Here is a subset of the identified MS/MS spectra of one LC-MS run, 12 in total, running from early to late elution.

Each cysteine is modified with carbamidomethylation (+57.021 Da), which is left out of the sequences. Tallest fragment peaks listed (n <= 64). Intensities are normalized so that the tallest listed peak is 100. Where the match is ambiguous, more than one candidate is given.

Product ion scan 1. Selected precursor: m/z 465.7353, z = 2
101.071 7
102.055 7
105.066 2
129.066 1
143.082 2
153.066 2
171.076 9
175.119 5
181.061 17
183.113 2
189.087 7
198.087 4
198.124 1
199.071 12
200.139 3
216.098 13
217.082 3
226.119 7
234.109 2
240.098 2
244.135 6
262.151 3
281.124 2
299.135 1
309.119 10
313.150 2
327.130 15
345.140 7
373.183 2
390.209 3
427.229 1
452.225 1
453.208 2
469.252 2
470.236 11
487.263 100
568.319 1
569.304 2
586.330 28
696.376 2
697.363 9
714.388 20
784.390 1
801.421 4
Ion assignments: y1 at 175.119; y2 at 262.151; y3 at 390.209; y4 at 487.263; y4²⁺ at 244.135; y5 at 586.330; y6 at 714.388; y7 at 801.421; b2 at 217.082; b3 at 345.140; y3-NH3 at 373.183; y4-H2O at 469.252; y4-NH3 at 470.236; y5-H2O at 568.319; y5-NH3 at 569.304; y6-H2O at 696.376; y6-NH3 at 697.363; y7-NH3 at 784.390; b2-H2O at 199.071; b3-H2O at 327.130; a1 at 102.055; a2 at 189.087; internal-SQ-H2O at 198.087; internal-PQ-CO at 198.124; internal-SQ at 216.098; internal-PQ at 226.119; internal-PQS at 313.150; Q immonium at 101.071
Best candidate: [Acetyl]-SSQVPQSR
Match confidence: firm
Observed mass: 929.456 Da

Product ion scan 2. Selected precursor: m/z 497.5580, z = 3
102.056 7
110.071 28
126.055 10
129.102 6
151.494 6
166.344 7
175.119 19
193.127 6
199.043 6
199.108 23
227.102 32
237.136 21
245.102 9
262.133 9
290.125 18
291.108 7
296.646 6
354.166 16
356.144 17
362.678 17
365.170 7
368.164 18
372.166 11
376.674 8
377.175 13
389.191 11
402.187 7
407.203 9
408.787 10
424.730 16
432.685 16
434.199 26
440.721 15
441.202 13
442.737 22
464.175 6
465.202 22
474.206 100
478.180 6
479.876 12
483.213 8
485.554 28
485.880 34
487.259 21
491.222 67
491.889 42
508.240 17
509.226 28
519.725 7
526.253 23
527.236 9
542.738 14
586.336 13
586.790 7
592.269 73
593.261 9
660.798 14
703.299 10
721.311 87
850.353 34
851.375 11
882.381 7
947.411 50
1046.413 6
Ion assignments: y1 at 175.119; y3 at 377.175; y4 at 434.199; y5 at 491.222; y6 at 592.269; y7 at 721.311; y8 at 850.353; y9 at 947.411; y9²⁺ at 474.206; y10²⁺ at 542.738; y12²⁺ at 660.798; b3 at 407.203; y7-H2O at 703.299; y9-H2O²⁺ at 465.202; b2-H2O at 290.125; b2-NH3 at 291.108; b3-H2O at 389.191; b4-H2O at 526.253; b4-NH3 at 527.236; b6-H2O²⁺ at 376.674; b7-NH3 at 882.381; b7-H2O²⁺ at 441.202; prec-NH3³⁺ at 491.889; internal-PE-CO at 199.108; internal-PE at 227.102; internal-HV at 237.136; internal-PEE at 356.144; E immonium at 102.056; H immonium at 110.071
Best candidate: [Acetyl]-QHVHPEETGGSDR
Match confidence: firm
Observed mass: 1489.652 Da

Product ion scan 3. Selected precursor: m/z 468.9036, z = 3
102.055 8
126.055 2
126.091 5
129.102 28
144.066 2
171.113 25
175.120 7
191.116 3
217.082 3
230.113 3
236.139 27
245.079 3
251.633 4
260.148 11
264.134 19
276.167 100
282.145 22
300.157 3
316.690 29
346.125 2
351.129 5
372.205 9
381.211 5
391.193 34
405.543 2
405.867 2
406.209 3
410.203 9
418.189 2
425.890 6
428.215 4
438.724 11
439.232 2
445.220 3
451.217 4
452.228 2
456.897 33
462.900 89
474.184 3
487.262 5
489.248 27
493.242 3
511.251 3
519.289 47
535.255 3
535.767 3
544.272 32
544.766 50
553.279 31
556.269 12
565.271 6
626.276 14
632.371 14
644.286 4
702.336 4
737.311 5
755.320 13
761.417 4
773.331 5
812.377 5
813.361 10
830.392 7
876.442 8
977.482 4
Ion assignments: y1 at 175.120; y2 at 276.167; y3 at 391.193; y4 at 519.289; y4²⁺ at 260.148; y5 at 632.371; y5²⁺ at 316.690; y6 at 761.417; y6²⁺ at 381.211; y7 at 876.442; y7²⁺ at 438.724; y8 at 977.482; y8²⁺ at 489.248; y9²⁺ at 553.279; b2 at 300.157; b3 at 428.215; b5 at 644.286; b6 at 773.331; b9²⁺ at 565.271; y4-NH3²⁺ at 251.633; y6-H2O²⁺ at 372.205; y9-H2O²⁺ at 544.272; y9-NH3²⁺ at 544.766; b2-H2O at 282.145; b3-H2O at 410.203; b4-H2O at 511.251; b5-H2O at 626.276; b6-H2O at 755.320; b9-H2O²⁺ at 556.269; a1 at 144.066; prec-H2O³⁺ at 462.900; internal-TD at 217.082; internal-QT at 230.113; internal-DE at 245.079; internal-TDE at 346.125; internal-QTDE at 474.184; E immonium at 102.055
Best candidate: [Acetyl]-EKQTDEIKDTR
Match confidence: firm
Observed mass: 1403.689 Da

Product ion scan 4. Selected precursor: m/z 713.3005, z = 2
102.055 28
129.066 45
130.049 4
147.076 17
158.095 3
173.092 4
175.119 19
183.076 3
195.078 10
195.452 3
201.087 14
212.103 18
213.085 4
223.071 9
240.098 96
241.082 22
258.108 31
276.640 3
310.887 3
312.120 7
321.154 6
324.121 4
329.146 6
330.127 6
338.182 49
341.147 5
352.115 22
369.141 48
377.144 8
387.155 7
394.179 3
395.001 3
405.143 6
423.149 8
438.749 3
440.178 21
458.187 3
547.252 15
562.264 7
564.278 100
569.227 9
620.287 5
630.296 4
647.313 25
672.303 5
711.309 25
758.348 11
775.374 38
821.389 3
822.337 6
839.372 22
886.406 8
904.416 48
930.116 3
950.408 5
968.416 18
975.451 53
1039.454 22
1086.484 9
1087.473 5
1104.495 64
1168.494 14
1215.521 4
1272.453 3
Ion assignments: y1 at 175.119; y2 at 338.182; y4 at 564.278; y5 at 711.309; y6 at 839.372; y7 at 968.416; y8 at 1039.454; y9 at 1168.494; b2 at 258.108; b3 at 387.155; b4 at 458.187; y1-NH3 at 158.095; y2-NH3 at 321.154; y4-NH3 at 547.252; y5-CH4SO at 647.313; y6-CH4SO at 775.374; y7-CH4SO at 904.416; y7-H2O at 950.408; y8-CH4SO at 975.451; y9-CH4SO at 1104.495; b2-H2O at 240.098; b2-NH3 at 241.082; b3-H2O at 369.141; b4-H2O at 440.178; a1 at 102.055; internal-EA-CO at 173.092; internal-EA-H2O at 183.076; internal-EA at 201.087; internal-QEA at 329.146; internal-EQM[Oxidation] at 405.143
Best candidate: EQEAEQM[Oxidation]PEYR
Match confidence: firm
Observed mass: 1424.586 Da

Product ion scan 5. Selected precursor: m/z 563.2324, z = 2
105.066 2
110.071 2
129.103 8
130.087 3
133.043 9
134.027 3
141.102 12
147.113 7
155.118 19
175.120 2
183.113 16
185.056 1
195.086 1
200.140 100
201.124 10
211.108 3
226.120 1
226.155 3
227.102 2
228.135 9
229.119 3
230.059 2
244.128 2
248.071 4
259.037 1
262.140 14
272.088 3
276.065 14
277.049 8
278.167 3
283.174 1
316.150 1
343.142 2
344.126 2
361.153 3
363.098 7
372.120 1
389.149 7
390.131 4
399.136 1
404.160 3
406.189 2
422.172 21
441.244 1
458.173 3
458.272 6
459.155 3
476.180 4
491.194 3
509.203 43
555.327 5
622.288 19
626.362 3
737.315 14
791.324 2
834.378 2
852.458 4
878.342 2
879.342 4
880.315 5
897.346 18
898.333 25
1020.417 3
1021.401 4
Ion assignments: y1 at 147.113; y2 at 262.140; y3 at 422.172; y4 at 509.203; y5 at 622.288; y6 at 737.315; y7 at 897.346; b2 at 229.119; b3 at 389.149; y1-H2O at 129.103; y1-NH3 at 130.087; y2-H2O at 244.128; y3-H2O at 404.160; y4-H2O at 491.194; y7-H2O at 879.342; y7-NH3 at 880.315; b2-H2O at 211.108; b3-NH3 at 372.120; a2 at 201.124; a3 at 361.153; internal-DIS at 316.150; internal-SCD at 363.098; internal-CDIS at 476.180; C(cam) immonium at 133.043
Best candidate: N[Deamidated]ICDISCDK
Match confidence: firm
Observed mass: 1124.450 Da

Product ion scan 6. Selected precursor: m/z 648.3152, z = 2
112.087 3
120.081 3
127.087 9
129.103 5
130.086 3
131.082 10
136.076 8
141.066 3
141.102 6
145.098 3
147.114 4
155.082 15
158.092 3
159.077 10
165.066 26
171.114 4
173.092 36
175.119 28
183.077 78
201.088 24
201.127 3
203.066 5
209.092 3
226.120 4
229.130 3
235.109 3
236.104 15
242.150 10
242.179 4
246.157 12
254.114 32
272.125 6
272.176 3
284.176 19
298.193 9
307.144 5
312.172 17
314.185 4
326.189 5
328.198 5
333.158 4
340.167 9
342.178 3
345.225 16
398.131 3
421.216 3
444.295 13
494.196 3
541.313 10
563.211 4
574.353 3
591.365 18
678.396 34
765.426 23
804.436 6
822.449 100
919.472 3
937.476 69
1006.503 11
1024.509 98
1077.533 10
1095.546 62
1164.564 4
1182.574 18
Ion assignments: y1 at 175.119; y2 at 246.157; y3 at 345.225; y4 at 444.295; y5 at 591.365; y6 at 678.396; y7 at 765.426; y8 at 822.449; y9 at 937.476; y10 at 1024.509; y11 at 1095.546; y12 at 1182.574; b2 at 201.088; b3 at 272.125; y1-NH3 at 158.092; y2-NH3 at 229.130; y3-NH3 at 328.198; y8-H2O at 804.436; y9-H2O at 919.472; y10-H2O at 1006.503; y11-H2O at 1077.533; y12-H2O at 1164.564; b2-H2O at 183.077; b3-H2O at 254.114; a2 at 173.092; internal-SA-CO at 131.082; internal-SA-H2O at 141.066; internal-SA at 159.077; internal-VA at 171.114; internal-SD at 203.066; internal-SF at 235.109; R-NH3 immonium at 112.087; F immonium at 120.081
Best candidate: [Acetyl]-ASASDGSSFVVAR
Match confidence: firm
Observed mass: 1294.616 Da

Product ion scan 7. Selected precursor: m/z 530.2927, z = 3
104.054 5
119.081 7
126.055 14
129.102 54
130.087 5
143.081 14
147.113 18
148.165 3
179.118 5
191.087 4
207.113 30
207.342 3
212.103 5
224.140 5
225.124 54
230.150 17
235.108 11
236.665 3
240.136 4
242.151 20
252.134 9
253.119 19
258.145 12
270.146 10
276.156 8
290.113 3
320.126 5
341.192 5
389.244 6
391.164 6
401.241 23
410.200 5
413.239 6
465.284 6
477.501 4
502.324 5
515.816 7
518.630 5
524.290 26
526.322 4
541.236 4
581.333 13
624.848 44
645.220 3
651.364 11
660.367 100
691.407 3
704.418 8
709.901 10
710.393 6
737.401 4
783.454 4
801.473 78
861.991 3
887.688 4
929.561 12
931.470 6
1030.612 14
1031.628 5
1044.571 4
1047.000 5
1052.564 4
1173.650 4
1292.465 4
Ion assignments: y1 at 147.113; y2 at 276.156; y3 at 389.244; y4 at 502.324; y6 at 704.418; y7 at 801.473; y7²⁺ at 401.241; y8 at 929.561; y8²⁺ at 465.284; y9 at 1030.612; y9²⁺ at 515.816; y10²⁺ at 581.333; y11²⁺ at 624.848; y12²⁺ at 660.367; y13²⁺ at 709.901; b2 at 270.146; y1-H2O at 129.102; y1-NH3 at 130.087; y2-H2O at 258.145; y7-H2O at 783.454; y12-H2O²⁺ at 651.364; b2-H2O at 252.134; b2-NH3 at 253.119; b4-H2O at 410.200; a1 at 143.081; a2 at 242.151; prec-H2O³⁺ at 524.290; internal-TK at 230.150; internal-SMT at 320.126; internal-ASMT at 391.164; internal-PTTI at 413.239; internal-PTTII at 526.322; M immonium at 104.054
Best candidate: [Acetyl]-QVASMTKPTTIIEK
Match confidence: firm
Observed mass: 1587.856 Da

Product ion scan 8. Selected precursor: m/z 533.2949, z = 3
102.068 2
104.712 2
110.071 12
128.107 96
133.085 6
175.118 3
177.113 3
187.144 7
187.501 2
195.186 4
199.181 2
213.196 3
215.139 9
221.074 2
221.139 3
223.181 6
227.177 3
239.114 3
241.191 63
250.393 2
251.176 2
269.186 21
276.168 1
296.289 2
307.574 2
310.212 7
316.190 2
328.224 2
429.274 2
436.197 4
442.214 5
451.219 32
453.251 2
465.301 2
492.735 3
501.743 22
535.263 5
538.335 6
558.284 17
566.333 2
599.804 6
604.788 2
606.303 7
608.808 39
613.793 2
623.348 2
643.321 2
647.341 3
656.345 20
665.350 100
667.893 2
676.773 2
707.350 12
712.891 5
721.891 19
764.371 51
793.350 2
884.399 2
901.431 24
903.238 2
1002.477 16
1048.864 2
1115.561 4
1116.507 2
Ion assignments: y1 at 175.118; y2 at 276.168; y3 at 436.197; y4 at 535.263; y5 at 606.303; y6 at 707.350; y7 at 764.371; y8 at 901.431; y8²⁺ at 451.219; y9 at 1002.477; y9²⁺ at 501.743; y10 at 1115.561; y10²⁺ at 558.284; y11²⁺ at 608.808; y12²⁺ at 665.350; y13²⁺ at 721.891; b2 at 269.186; y8-NH3 at 884.399; y8-H2O²⁺ at 442.214; y9-H2O²⁺ at 492.735; y11-H2O²⁺ at 599.804; y12-H2O²⁺ at 656.345; y13-H2O²⁺ at 712.891; b2-H2O at 251.176; a1 at 128.107; a2 at 241.191; internal-LT-CO at 187.144; internal-IL-CO at 199.181; internal-LT at 215.139; internal-IL at 227.177; internal-TH at 239.114; internal-ILT-H2O at 310.212; internal-ILT at 328.224; H immonium at 110.071
Best candidate: [Acetyl]-LILTLTHGTAVCTR
Match confidence: firm
Observed mass: 1596.863 Da

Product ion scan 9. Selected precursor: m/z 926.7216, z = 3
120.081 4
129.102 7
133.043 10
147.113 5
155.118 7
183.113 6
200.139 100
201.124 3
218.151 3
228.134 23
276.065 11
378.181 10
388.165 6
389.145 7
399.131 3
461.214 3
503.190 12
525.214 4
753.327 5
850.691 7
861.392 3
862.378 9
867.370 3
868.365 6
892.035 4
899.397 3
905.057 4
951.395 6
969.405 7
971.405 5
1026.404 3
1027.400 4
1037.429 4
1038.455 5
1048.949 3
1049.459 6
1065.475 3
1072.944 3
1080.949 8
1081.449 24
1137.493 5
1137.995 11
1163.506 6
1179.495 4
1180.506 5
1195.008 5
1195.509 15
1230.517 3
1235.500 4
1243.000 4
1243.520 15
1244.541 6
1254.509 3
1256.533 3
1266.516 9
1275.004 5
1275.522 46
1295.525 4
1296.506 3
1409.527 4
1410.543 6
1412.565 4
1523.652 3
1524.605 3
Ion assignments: y1 at 147.113; y2 at 218.151; y3 at 378.181; y18²⁺ at 1081.449; y19²⁺ at 1137.995; y20²⁺ at 1195.509; y21²⁺ at 1275.522; y21³⁺ at 850.691; b2 at 228.134; b3 at 388.165; b4 at 503.190; y1-H2O at 129.102; y2-NH3 at 201.124; y9-NH3 at 1049.459; y10-H2O at 1163.506; y18-NH3²⁺ at 1072.944; y21-H2O²⁺ at 1266.516; b10-H2O at 1235.500; a2 at 200.139; internal-CD at 276.065; internal-ICD at 389.145; F immonium at 120.081; C(cam) immonium at 133.043
Best candidate: NICDISCDKFLDDDITDDIMCAK as its M+1 isotope
Match confidence: good
Observed mass: 2777.143 Da (M+1 peak)

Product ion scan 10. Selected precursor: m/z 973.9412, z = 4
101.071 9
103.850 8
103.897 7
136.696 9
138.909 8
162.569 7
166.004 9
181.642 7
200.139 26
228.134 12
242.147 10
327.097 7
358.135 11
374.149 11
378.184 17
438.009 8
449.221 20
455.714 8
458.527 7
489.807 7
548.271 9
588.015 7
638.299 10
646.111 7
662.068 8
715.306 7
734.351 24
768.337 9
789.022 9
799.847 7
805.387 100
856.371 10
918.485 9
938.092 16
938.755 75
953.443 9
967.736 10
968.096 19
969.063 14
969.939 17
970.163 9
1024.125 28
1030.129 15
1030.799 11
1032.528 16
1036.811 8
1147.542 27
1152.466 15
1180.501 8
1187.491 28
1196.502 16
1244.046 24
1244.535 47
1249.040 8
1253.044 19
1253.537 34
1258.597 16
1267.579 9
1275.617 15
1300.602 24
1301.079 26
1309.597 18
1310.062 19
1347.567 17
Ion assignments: y3 at 378.184; y4 at 449.221; y7 at 734.351; y8 at 805.387; y9 at 918.485; y10 at 1032.528; y11 at 1147.542; y12 at 1275.617; y12²⁺ at 638.299; b21²⁺ at 1196.502; b22²⁺ at 1253.044; b23²⁺ at 1309.597; b27³⁺ at 1030.129; y2-H2O at 200.139; y12-NH3 at 1258.597; b2-H2O at 374.149; b20-NH3²⁺ at 1152.466; b21-H2O²⁺ at 1187.491; b22-H2O²⁺ at 1244.046; b22-NH3²⁺ at 1244.535; b23-H2O²⁺ at 1300.602; b23-NH3²⁺ at 1301.079; internal-NI at 228.134; internal-QDN at 358.135; Q immonium at 101.071; b22²⁺ isotope at 1253.537
Best candidate: [Acetyl]-YWCNDGKTPGAVNACHLSCSALLQDNIADAVACAK
Match confidence: good
Observed mass: 3891.736 Da

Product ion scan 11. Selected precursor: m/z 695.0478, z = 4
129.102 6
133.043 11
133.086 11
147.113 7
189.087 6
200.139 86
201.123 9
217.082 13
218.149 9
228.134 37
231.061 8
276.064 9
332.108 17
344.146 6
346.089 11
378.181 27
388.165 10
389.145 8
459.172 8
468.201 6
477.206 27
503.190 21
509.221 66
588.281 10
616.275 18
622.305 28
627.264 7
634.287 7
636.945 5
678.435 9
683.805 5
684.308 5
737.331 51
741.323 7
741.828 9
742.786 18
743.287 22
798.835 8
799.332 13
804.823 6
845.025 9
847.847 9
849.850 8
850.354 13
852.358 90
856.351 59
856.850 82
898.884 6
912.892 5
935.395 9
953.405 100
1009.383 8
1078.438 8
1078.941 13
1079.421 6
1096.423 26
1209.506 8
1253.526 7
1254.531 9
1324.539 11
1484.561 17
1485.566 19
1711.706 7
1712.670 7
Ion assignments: y1 at 147.113; y2 at 218.149; y3 at 378.181; y4 at 509.221; y5 at 622.305; y6 at 737.331; y7 at 852.358; y8 at 953.405; y8²⁺ at 477.206; b2 at 228.134; b3 at 388.165; b4 at 503.190; b5 at 616.275; b10 at 1253.526; b10²⁺ at 627.264; b11²⁺ at 683.805; b12²⁺ at 741.323; b13²⁺ at 798.835; b14 at 1711.706; b14²⁺ at 856.351; b15²⁺ at 912.892; b18²⁺ at 1078.438; y1-H2O at 129.102; y2-NH3 at 201.123; y8-H2O at 935.395; y8-H2O²⁺ at 468.201; a2 at 200.139; a5 at 588.281; internal-TD-CO at 189.087; internal-TD at 217.082; internal-DD at 231.061; internal-CD at 276.064; internal-TDD at 332.108; internal-LDD at 344.146; internal-DDD at 346.089; internal-ICD at 389.145; internal-LDDD at 459.172; C(cam) immonium at 133.043; b11²⁺ isotope at 684.308; b12²⁺ isotope at 741.828; b13²⁺ isotope at 799.332; b14²⁺ isotope at 856.850; b18²⁺ isotope at 1078.941; b10 isotope at 1254.531
Best candidate: NICDISCDKFLDDDITDDIMCAK
Match confidence: firm
Observed mass: 2776.162 Da

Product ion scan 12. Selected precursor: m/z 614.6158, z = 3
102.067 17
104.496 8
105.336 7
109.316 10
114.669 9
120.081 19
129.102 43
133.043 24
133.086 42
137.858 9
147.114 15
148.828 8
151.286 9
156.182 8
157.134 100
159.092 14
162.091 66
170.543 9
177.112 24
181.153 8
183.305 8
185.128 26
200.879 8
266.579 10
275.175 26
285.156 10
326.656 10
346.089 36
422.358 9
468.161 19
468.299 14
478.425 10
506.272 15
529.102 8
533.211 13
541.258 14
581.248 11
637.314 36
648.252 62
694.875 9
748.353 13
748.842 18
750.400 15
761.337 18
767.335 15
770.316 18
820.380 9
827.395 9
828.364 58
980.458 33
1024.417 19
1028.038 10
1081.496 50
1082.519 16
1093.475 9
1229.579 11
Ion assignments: y1 at 147.114; y4 at 506.272; y5 at 637.314; y6 at 750.400; y8 at 980.458; y9 at 1081.496; y9²⁺ at 541.258; b5 at 648.252; b6 at 761.337; y1-H2O at 129.102; b2-H2O at 285.156; a1 at 162.091; a2 at 275.175; internal-DDD at 346.089; F immonium at 120.081; C(cam) immonium at 133.043
Best candidate: [Acetyl]-FLDDDITDDIMCAKK
Match confidence: firm
Observed mass: 1840.826 Da

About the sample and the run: The specimen is from Homo sapiens. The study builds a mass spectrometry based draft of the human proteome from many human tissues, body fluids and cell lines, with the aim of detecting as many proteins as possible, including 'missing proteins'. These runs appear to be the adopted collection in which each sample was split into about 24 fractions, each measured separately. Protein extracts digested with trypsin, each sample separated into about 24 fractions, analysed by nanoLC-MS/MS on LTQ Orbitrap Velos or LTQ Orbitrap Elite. The protease used was trypsin. Ion dissociation was performed by HCD.